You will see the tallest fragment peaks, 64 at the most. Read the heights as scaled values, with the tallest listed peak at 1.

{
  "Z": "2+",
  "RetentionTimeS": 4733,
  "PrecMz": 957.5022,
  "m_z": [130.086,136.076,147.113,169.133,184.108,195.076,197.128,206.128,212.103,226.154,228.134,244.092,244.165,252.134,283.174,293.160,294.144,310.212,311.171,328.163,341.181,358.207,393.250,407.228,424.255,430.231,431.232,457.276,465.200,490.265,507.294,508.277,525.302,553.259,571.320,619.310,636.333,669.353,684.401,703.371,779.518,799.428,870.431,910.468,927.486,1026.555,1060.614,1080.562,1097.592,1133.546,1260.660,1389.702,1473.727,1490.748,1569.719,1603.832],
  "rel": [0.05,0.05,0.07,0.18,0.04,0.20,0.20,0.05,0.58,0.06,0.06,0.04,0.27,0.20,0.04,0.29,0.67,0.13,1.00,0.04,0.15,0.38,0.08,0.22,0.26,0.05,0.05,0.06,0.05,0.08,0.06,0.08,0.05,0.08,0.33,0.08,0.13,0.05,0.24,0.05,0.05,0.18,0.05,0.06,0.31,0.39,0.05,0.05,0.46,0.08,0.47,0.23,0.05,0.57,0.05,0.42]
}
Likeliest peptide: NPVLTEYAVQDLNVNPK
Match confidence: 99%
PTMs: none
Elemental formula: C85H136N22O28
Theoretical neutral mass: 1912.9894 Da
Error: +0.2 ppm
Matched intensity: 90%
From protein: Methyltransferase type 11 domain-containing protein (KK1_036878, A0A151RGU5)
Location: 178-194
Protein's organism: Cajanus cajan
Observed mass: 1912.990 Da
Ion assignments:
* 130.086 = y1-NH3
* 136.076 = imm(Y)
* 147.113 = y1
* 169.133 = internal-PV-CO
* 184.108 = a2
* 195.076 = b2-NH3
* 197.128 = internal-PV
* 212.103 = b2
* 226.154 = y2-H2O
* 228.134 = internal-VQ
* 244.092 = internal-QD
* 244.165 = y2
* 283.174 = a3
* 293.160 = b3-H2O
* 294.144 = b3-NH3
* 310.212 = internal-PVL
* 311.171 = b3
* 328.163 = internal-NVN
* 341.181 = y3-NH3
* 358.207 = y3
* 407.228 = b4-NH3
* 424.255 = b4
* 457.276 = y4
* 465.200 = internal-TEYA
* 507.294 = b5-H2O
* 508.277 = b5-NH3
* 525.302 = b5
* 571.320 = y5
* 636.333 = b6-H2O
* 684.401 = y6
* 799.428 = y7
* 870.431 = b8-H2O
* 910.468 = y8-NH3
* 927.486 = y8
* 1026.555 = y9
* 1080.562 = y10-NH3
* 1097.592 = y10
* 1260.660 = y11
* 1389.702 = y12
* 1473.727 = y13-NH3
* 1490.748 = y13
* 1603.832 = y14

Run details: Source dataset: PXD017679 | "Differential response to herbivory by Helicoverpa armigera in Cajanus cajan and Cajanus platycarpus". The sample material stems from Cajanus cajan. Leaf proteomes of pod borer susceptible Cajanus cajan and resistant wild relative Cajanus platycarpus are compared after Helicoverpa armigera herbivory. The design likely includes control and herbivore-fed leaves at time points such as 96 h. Sample details: material: leaf. Protein digestion was performed with trypsin. Acquisition was done on Q Exactive HF.